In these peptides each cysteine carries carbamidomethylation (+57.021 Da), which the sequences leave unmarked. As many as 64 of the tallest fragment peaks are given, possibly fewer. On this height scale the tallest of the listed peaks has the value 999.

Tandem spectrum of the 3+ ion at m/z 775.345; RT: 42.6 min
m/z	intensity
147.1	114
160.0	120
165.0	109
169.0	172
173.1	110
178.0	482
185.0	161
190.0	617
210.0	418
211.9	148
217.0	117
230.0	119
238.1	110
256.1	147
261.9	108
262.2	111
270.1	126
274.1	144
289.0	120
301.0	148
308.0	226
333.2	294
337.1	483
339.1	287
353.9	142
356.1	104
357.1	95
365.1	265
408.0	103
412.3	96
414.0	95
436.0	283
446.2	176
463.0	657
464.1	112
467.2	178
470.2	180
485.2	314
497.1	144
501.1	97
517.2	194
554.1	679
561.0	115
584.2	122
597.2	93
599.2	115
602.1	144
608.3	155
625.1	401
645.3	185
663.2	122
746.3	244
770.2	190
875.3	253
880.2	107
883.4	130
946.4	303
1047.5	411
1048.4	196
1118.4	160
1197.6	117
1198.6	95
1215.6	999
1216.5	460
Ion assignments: y1 +K at 147.1, y2 +D at 262.2, y3 +A at 333.2, y4 +I at 446.2, y5 +A at 517.2, y6 +Q at 645.3, y7 +T at 746.3, y8 +E at 875.3, y9 +A at 946.4, y10 +T at 1047.5, y11 +A at 1118.4, y12 +P at 1215.6, y12++ at 608.3, b1 +(+42.01)-M(+15.99) at 190.0, b2 +M(+15.99) at 337.1, b3 +C at 497.1, b4 +G at 554.1, b5 +A at 625.1, b8 +PSA at 880.2, y12-H2O at 1197.6, a5 at 597.2, y10 isotope at 1048.4, y12-H2O isotope at 1198.6, y12 isotope at 1216.5
Hits:
* (+42.01)-M(+15.99)M(+15.99)CGAPSATQPATAETQAIADK 0.99
Formula: C93H154N26O37S3; Explained intensity: 50%; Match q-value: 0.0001; Stretches of unproven order: P6-A8, T9-Q10

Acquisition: The digest was prepared with trypsin. Fragmentation = HCD. Fragments were measured at unit resolution, so match them within 0.5 m/z.